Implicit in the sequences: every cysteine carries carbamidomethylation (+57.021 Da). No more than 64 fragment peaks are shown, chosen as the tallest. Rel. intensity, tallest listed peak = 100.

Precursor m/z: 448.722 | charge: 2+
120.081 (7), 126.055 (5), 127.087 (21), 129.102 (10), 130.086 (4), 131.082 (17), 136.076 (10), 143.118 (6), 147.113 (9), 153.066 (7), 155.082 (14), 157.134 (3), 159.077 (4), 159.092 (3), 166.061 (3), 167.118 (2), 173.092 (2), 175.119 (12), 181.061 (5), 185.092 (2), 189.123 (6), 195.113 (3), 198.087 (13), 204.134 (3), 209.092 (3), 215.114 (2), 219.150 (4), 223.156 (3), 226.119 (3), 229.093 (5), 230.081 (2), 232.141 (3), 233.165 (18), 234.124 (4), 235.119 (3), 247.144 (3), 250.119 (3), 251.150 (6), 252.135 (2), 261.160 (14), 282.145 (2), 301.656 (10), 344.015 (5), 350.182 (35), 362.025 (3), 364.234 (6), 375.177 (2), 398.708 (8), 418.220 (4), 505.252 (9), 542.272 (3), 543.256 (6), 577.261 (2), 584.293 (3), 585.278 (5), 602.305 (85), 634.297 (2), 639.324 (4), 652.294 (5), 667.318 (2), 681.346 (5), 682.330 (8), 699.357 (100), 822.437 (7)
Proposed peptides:
#1 (+43.01)-GPPPSWGR	very high, 99%
Modified residues: carbamylation on the N-terminus
Calculated monoisotopic mass: 895.4301 Da
Explained intensity: 55%
Backbone bonds with an ion: 7 of 7
Protein: Serine/arginine-rich splicing factor 3 (SRSF3, P84103)
Residues: 91-98
Species: Homo sapiens
Peak labels:
159.092	imm W
167.118	internal PP-28
175.119	y1
185.092	internal PS
195.113	internal PP
198.087	b2
215.114	y2-17
232.141	y2
282.145	internal PPS
301.656	y5^2
350.182	y6^2
398.708	y7^2
418.220	y3
505.252	y4
584.293	y5-18
585.278	y5-17
602.305	y5
681.346	y6-18
682.330	y6-17
699.357	y6

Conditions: Source species: Homo sapiens. The protease here was trypsin. Frag. method: HCD.